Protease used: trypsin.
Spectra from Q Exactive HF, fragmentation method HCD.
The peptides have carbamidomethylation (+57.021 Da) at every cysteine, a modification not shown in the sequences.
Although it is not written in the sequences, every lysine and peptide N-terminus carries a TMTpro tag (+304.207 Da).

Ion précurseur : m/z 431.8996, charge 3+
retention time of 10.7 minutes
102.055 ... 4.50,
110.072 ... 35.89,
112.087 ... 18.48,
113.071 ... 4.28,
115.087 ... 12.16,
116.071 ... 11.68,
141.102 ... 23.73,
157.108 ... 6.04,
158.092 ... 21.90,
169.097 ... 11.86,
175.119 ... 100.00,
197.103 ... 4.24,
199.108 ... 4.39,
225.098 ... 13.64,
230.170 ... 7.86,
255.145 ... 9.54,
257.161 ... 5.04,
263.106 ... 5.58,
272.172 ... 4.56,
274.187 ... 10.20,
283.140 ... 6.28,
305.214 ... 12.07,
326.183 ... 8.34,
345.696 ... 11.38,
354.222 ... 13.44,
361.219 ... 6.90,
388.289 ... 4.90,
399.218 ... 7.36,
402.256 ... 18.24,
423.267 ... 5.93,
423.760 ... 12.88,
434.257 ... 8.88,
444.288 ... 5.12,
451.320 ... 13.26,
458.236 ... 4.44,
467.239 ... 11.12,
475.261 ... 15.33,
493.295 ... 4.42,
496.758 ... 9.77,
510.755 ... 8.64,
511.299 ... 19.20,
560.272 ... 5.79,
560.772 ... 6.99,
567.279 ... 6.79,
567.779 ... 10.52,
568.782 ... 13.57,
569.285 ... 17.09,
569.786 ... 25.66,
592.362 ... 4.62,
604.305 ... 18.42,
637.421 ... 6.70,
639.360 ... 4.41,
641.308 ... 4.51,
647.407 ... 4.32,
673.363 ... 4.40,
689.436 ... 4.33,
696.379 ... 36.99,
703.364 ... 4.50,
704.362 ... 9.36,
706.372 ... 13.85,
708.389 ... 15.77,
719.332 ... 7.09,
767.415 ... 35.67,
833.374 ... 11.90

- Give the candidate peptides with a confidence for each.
  RNDENSVR - 99%

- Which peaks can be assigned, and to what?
  102.055 E immonium, 112.087 R-NH3 immonium, 157.108 y1-H2O, 158.092 y1-NH3, 175.119 y1, 257.161 y2-NH3, 274.187 y2, 305.214 whole tag, 345.696 b3++, 361.219 y3, 458.236 y4-NH3, 467.239 b5++, 475.261 y4, 510.755 b6++, 604.305 y5, 673.363 b3-NH3, 719.332 y6, 833.374 y7